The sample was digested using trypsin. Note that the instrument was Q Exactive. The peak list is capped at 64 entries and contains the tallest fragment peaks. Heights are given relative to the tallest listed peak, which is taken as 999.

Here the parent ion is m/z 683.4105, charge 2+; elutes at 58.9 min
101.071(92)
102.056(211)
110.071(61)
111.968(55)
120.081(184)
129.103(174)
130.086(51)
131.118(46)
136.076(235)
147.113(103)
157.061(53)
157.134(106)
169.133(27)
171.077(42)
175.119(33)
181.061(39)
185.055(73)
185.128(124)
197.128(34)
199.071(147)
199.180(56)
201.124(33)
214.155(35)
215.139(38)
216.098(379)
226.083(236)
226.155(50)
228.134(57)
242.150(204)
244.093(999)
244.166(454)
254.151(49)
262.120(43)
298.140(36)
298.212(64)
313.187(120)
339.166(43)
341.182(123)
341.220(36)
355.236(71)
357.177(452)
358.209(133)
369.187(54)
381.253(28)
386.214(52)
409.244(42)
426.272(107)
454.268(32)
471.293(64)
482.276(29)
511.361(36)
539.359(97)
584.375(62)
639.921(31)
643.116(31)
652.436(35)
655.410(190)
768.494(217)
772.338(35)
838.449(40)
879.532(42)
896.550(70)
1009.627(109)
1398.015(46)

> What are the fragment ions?
147.113 → y1
244.166 → y2
358.209 → y3
471.293 → y4
584.375 → y5
655.410 → y6
768.494 → y7
896.550 → y8
1009.627 → y9
244.093 → b2
357.177 → b3
129.103 → y1-H2O
130.086 → y1-NH3
226.155 → y2-H2O
341.182 → y3-NH3
454.268 → y4-NH3
879.532 → y8-NH3
226.083 → b2-H2O
339.166 → b3-H2O
216.098 → a2
157.134 → int(LA-CO)
185.128 → int(LA)
214.155 → int(LQ-CO)
228.134 → int(LN)
242.150 → int(LQ)
298.212 → int(LAI)
313.187 → int(QLA)
341.220 → int(ILN)
355.236 → int(ILQ)
426.272 → int(LQLA)
101.071 → Imm-Q
102.056 → Imm-E

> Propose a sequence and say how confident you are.
1. NEILQLAILNPK [99%]